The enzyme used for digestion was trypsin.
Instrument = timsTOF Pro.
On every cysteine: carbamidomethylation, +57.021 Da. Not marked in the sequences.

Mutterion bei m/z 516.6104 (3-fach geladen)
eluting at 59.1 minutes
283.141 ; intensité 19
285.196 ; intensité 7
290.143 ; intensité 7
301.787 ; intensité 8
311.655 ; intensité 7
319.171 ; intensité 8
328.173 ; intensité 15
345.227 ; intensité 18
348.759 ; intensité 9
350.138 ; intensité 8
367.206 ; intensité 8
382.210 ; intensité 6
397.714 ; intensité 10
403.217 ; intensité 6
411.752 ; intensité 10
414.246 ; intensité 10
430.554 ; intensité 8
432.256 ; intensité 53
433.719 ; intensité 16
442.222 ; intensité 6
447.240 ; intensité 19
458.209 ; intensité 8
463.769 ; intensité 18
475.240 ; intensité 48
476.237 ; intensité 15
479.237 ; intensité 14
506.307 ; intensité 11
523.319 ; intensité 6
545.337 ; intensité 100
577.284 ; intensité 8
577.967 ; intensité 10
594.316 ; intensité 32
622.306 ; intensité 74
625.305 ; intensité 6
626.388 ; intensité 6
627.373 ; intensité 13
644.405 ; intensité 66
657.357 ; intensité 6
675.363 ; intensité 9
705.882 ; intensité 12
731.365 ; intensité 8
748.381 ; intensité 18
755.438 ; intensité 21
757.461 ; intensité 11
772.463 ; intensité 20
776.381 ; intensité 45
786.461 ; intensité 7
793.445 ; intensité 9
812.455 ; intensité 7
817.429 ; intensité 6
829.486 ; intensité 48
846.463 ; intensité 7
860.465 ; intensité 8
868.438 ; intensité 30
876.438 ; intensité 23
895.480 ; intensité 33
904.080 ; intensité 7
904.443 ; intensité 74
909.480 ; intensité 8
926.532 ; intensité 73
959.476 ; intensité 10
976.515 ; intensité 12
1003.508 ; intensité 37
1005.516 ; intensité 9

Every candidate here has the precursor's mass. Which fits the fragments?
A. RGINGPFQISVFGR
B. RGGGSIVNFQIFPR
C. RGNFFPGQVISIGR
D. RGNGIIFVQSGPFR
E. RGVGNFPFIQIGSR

Answer C: RGNFFPGQVISIGR. Looking at matched b and y ions, we get 0 for A, 1 for B, 15 for C, 1 for D and 2 for E.

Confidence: probable
Peak annotations: 545.337 is y5, 622.306 is b5, 904.443 is b8, 926.532 is y9, 644.405 is y6, 432.256 is y4, 829.486 is y8, 475.240 is b4, 776.381 is b7, 1003.508 is b9, 594.316 is a5, 755.438 is y7-NH3, 772.463 is y7, 283.141 is internal PGQ, 748.381 is a7, 463.769 is y9^2, 345.227 is y3, 328.173 is b3, 627.373 is y6-NH3, 414.246 is y4-H2O, 458.209 is b4-NH3, 311.655 is b5^2, 812.455 is y8-NH3, 382.210 is internal PGQV, 626.388 is y6-H2O